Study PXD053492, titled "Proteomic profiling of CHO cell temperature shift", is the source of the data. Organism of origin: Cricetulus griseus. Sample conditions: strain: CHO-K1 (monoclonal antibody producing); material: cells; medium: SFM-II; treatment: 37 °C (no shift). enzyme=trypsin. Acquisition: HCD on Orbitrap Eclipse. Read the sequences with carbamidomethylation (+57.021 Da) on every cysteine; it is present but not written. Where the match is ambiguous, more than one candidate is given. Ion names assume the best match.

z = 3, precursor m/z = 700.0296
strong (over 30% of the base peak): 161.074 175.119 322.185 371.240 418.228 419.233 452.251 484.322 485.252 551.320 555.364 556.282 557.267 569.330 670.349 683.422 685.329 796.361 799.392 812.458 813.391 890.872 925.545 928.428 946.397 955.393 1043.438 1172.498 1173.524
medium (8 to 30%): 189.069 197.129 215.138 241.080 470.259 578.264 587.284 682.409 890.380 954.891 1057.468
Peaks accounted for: 175.119 [y1], 371.240 [y3], 484.322 [y4], 555.364 [y5], 578.264 [b11-H2O++], 587.284 [b11++], 683.422 [y6], 812.458 [y7], 813.391 [y15-NH3++], 925.545 [y8], 1173.524 [b11]
Proposed sequence: KQAQEESEATALEQAIPVR (prob. 0.90)
Calculated mass: 2097.0702 Da | Intensity explained: 26% | Cleavages seen: 7 of 18 | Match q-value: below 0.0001 | Precursor neutral mass: 2097.067 Da | Residues whose order the peaks leave open: K1-A11, P17-V18
Likely co-fragmented peptide: GIRDDIEEEDDQEAYFR, charge 3, m/z 700.64; its peaks: 322.185 [y2], 485.252 [y3], 557.267 [b5], 670.349 [b6], 685.329 [y5], 799.392 [b7], 1043.438 [y8], 1172.498 [b10]